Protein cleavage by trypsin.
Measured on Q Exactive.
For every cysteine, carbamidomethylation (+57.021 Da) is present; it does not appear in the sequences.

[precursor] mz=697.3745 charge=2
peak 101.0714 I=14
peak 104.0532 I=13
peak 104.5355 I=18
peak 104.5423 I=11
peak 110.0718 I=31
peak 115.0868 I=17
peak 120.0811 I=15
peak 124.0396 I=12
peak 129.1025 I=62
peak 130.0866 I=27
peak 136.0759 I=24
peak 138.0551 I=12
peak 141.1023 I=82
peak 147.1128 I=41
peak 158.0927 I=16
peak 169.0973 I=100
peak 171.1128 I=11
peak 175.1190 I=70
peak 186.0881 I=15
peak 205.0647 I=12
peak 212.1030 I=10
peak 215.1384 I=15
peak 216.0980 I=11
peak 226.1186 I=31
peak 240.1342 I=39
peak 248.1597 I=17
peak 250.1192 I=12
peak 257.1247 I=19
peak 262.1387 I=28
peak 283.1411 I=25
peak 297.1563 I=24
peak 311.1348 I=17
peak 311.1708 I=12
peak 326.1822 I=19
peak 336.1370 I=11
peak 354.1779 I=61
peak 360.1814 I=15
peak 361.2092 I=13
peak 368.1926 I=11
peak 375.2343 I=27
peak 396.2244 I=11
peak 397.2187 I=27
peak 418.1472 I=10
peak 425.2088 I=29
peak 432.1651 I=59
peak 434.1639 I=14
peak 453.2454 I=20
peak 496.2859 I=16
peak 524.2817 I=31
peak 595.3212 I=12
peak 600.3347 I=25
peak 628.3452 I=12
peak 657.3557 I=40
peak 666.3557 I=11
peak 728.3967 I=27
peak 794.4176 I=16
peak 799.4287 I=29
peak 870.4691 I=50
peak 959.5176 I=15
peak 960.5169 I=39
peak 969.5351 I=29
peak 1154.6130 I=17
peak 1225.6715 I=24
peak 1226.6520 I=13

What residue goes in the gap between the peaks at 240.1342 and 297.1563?
The two peaks differ by 57.0221; this matches glycine (G), residue mass 57.0215.

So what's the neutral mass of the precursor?
The expression (m/z − 1.00728) × 2 evaluates to 1392.734 Da.

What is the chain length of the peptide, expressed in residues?
The peptide is 17 residues long.

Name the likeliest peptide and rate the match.
APAGGAVAAAGPAAVDK, probability 98%

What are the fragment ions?
  147.11 y1
  262.14 y2
  361.21 y3
  600.33 y6
  657.36 y7
  728.40 y8
  799.43 y9
  870.47 y10
  969.54 y11
  1154.61 y14
  169.10 b2
  240.13 b3
  297.16 b4
  354.18 b5
  425.21 b6
  524.28 b7
  595.32 b8
  666.36 b9
  794.42 b11
  129.10 y1-H2O
  130.09 y1-NH3
  141.10 a2
  326.18 a5
  397.22 a6
  496.29 a7
  171.11 int. AV
  186.09 int. AGG
  226.12 int. PAG
  257.12 int. AGGA
  283.14 int. PAGG
  453.25 int. PAGGAV

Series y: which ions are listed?
y1, y2, y3, y6, y7, y8, y9, y10, y11 and y14.

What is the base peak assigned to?
Ion b2 is the peak at m/z 169.0973: the first 2 residues (AP), charge 1+.

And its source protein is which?
Thiol:disulfide interchange protein DsbD (dsbD, A0A0H3LL09), residues 500 to 516.